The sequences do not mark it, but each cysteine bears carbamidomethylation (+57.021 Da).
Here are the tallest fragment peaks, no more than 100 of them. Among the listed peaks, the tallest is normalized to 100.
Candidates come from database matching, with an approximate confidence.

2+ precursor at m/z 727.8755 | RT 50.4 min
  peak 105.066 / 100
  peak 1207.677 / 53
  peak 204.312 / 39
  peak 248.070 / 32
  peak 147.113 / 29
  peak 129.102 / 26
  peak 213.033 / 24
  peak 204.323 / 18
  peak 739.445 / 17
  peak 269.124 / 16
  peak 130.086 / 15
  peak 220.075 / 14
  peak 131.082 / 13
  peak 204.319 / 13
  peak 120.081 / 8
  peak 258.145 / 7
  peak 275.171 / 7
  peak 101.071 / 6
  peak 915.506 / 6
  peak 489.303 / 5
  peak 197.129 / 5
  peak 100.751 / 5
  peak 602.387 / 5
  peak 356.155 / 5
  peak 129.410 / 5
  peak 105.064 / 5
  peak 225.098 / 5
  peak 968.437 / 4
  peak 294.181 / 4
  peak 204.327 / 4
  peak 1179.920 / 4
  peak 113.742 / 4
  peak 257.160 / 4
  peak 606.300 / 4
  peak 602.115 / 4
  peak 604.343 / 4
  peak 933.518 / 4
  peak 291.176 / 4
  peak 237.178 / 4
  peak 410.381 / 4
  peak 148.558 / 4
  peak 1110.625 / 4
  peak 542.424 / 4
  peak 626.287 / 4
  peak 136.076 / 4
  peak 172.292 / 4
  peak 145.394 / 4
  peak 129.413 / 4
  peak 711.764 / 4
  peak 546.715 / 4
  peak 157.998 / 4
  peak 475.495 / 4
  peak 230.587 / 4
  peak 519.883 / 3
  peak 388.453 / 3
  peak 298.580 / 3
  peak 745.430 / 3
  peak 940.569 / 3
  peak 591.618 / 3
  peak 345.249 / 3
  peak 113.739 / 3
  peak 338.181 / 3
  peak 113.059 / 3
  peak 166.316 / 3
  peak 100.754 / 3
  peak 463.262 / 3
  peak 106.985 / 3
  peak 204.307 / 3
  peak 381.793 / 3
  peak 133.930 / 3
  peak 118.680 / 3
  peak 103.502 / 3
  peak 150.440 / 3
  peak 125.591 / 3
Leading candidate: SCPGNSLHLTLQK (secure)
Elemental formula: C61H103N19O20S; Explained intensity: 39%; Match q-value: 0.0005
What each peak is:
* 147.113 = y1
* 275.171 = y2
* 489.303 = y4
* 602.387 = y5
* 739.445 = y6
* 1110.625 = y10
* 1207.677 = y11
* 604.343 = y11 2+
* 248.070 = b2
* 129.102 = y1-H2O
* 130.086 = y1-NH3
* 257.160 = y2-H2O
* 258.145 = y2-NH3
* 220.075 = a2
* 269.124 = int PGN
* 338.181 = int SLH
* 356.155 = int PGNS
* 606.300 = int PGNSLH
* 101.071 = immonium Q

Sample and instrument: Protease used: trypsin. The peptides were measured on Q Exactive.